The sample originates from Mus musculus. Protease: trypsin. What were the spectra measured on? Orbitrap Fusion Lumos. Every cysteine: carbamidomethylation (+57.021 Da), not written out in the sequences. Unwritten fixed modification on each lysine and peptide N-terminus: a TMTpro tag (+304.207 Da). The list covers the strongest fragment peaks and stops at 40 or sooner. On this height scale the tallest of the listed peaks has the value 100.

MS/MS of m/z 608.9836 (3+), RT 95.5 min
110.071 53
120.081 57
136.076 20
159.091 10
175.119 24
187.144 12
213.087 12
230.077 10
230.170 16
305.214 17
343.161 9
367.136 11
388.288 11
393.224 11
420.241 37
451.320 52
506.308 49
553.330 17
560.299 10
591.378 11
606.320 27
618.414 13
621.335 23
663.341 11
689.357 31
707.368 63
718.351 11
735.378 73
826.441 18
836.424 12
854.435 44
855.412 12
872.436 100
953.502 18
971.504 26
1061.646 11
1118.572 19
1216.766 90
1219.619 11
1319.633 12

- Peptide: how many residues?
  12 amino acid residues.

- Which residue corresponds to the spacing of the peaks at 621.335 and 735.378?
  It works out to 114.043, which fits asparagine (N) (residue mass 114.043).

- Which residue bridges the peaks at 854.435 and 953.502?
  Subtraction gives 99.067, which matches the residue mass of valine (V) (99.068).

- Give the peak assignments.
  175.119 y1 | 393.224 y3 | 506.308 y4 | 621.335 y5 | 735.378 y6 | 872.436 y7 | 971.504 y8 | 1118.572 y9 | 1219.619 y10 | 420.241 b1 | 606.320 b2 | 707.368 b3 | 854.435 b4 | 953.502 b5 | 1319.633 b8 | 718.351 y6-NH3 | 855.412 y7-NH3 | 689.357 b3-H2O | 836.424 b4-H2O | 826.441 a4 | 230.077 ND internal | 343.161 NDI internal | 367.136 HND internal | 110.071 Imm-H | 120.081 Imm-F | 159.091 Imm-W | 305.214 whole tag

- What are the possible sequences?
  {"DWTFVHNDIFAR": 0.99}

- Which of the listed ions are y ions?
  y1, y3, y4, y5, y6, y7, y8, y9 and y10.